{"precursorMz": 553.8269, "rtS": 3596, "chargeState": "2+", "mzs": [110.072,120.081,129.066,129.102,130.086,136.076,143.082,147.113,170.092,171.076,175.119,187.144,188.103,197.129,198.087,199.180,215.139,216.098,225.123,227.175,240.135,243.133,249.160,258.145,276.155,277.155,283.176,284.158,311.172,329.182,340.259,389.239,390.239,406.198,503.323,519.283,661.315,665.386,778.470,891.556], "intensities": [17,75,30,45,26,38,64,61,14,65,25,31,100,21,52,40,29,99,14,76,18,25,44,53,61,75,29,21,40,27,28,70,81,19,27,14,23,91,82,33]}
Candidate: TNLLLELYK
Conf.: confident
PTMs: none
Molecular formula: C52H87N11O15
Precursor mass error: +0.8 ppm
Bond coverage: 4 of 8
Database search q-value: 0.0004
Protein match: Mediator of RNA polymerase II transcription subunit 10 (MED10, Q9GYU7)
Organism: Drosophila melanogaster
Residues whose order the peaks leave open: T1-N2, L5-Y8
Fragment assignments: y1-H2O+ 129.102, y1-NH3+ 130.086, imm(Y) 136.076, y1+ 147.113, a2+ 188.103, b2-H2O+ 198.087, b2+ 216.098, b3-H2O+ 311.172, b3+ 329.182, internal LLL 340.259, internal ELY 406.198, internal LELY 519.283, y5+ 665.386, y6+ 778.470, y7+ 891.556

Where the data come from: Source species: Drosophila melanogaster. The protease here was trypsin. The instrument in this experiment was Q Exactive; ions were fragmented by HCD.